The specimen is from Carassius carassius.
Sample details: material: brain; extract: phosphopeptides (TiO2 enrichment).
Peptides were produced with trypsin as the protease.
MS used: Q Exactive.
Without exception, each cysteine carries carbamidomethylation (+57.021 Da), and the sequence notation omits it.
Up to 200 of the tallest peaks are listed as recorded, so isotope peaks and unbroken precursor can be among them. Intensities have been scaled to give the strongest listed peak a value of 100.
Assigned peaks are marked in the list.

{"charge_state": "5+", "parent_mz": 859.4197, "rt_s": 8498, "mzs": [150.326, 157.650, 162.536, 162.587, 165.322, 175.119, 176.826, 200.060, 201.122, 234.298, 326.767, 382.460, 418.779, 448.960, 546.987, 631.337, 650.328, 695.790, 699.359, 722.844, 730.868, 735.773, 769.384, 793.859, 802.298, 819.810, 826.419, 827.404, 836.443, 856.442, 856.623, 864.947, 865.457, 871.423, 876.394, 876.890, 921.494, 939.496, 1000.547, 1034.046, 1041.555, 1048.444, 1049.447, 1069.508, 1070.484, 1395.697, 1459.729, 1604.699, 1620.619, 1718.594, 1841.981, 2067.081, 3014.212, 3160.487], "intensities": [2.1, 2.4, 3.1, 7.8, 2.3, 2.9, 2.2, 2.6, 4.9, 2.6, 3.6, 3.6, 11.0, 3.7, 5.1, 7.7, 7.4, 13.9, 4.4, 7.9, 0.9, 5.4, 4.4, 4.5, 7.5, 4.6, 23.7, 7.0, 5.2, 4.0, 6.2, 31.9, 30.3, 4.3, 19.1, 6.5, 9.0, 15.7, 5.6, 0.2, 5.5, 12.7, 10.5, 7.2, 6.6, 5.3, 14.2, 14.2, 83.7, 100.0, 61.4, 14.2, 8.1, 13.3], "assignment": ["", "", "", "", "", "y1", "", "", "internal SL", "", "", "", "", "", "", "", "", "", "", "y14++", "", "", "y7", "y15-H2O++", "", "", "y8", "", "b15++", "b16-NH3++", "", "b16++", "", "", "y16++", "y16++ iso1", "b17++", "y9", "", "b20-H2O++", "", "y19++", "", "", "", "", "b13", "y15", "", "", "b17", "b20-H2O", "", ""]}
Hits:
1) ITDSLAQQHTHLNIVGLVGSIDNDFCGTDMTIGADSALHR (90%)
Modifications: only the fixed ones
Theoretical neutral mass: 4292.0590 Da
Cleavages seen: 12 of 39
Order not fixed by the main ion series: I1-N13, I14-V15, V18-I21, D22-D24, G27-T31, A34-H39